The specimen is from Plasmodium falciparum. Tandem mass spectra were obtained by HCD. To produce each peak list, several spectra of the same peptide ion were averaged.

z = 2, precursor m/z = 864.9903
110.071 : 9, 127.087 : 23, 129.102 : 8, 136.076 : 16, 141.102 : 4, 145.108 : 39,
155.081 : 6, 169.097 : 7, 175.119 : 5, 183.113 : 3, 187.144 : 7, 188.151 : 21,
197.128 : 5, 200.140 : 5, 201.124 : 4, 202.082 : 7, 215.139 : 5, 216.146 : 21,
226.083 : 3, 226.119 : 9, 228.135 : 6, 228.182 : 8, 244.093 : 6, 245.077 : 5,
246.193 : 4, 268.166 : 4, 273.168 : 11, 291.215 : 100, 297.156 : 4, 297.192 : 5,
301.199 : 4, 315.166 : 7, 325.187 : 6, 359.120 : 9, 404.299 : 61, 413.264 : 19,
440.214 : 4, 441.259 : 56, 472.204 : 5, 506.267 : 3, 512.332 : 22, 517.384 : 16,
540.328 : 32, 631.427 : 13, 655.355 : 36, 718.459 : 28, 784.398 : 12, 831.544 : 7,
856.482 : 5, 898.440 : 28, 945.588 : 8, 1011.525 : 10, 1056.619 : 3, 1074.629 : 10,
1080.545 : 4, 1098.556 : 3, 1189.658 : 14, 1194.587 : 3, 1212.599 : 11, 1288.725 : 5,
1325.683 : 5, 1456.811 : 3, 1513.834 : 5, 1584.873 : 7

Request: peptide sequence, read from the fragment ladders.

The precursor's neutral mass is 1727.966 Da, given m/z 864.9903 and charge 2+.

Reading the y ions from the C-terminus, with water plus a proton (19.018) as the start:
y1 291.215: +272.197 = K(+144.10)
y2 404.299: +113.084 = L/I
y3 517.384: +113.085 = L/I
y4 631.427: +114.043 = N
y5 718.459: +87.032 = S
y6 831.544: +113.085 = L/I
y7 945.588: +114.044 = N
y8 1074.629: +129.041 = E
y9 1189.658: +115.029 = D
y10 1288.725: +99.067 = V
y12 1456.811: +168.086 = tentatively A + P, order unknown
y13 1513.834: +57.023 = G
Gap between the last y ion and the whole peptide (MH+): 215.14 = A with the terminal +144.10

b series, read from the N-terminus, starting from a proton (1.007):
b1 216.146: +215.139 = A with the terminal +144.10
b2 273.168: +57.022 = G
b4 441.259: +168.091 = tentatively A + P, order unknown
b5 540.328: +99.069 = V
b6 655.355: +115.027 = D
b7 784.398: +129.043 = E
b8 898.440: +114.042 = N
b9 1011.525: +113.085 = L/I
b10 1098.556: +87.031 = S
b11 1212.599: +114.043 = N
b12 1325.683: +113.084 = L/I
Mass difference, last b ion to MH+ minus H2O: 385.28 = tentatively K(+144.10) + L/I, order unknown

These singly charged ions give only part of the sequence: (itraq4)-AG<gap 168.091>VDENLSNLLK(itraq4). L = Leu or Ile.

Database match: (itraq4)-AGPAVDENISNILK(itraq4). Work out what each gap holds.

168.091 Da is PA, whose residues add up to 168.090.
Whole peptide: calculated 1727.966 Da, measured 1727.966.

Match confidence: high
Ion assignments:
127.087 int. GP-CO
141.102 int. PA-CO
145.108 cleaved tag
155.081 int. GP
169.097 int. PA
183.113 int. IS-H2O
188.151 a1
200.140 int. NI-CO
201.124 int. IS
202.082 int. SN
216.146 b1
226.083 int. EN-H2O
226.119 int. GPA
228.135 int. NI
244.093 int. EN
245.077 int. DE
268.166 int. PAV
273.168 b2
291.215 y1
297.156 int. NIS-H2O
315.166 int. NIS
325.187 int. GPAV
359.120 int. DEN
404.299 y2
413.264 a4
441.259 b4
472.204 int. DENI
512.332 a5
517.384 y3
540.328 b5
631.427 y4
655.355 b6
718.459 y5
784.398 b7
831.544 y6
856.482 precursor-NH3++
898.440 b8
945.588 y7
1011.525 b9
1056.619 y8-H2O
1074.629 y8
1080.545 b10-H2O
1098.556 b10
1189.658 y9
1194.587 b11-H2O
1212.599 b11
1288.725 y10
1325.683 b12
1456.811 y12
1513.834 y13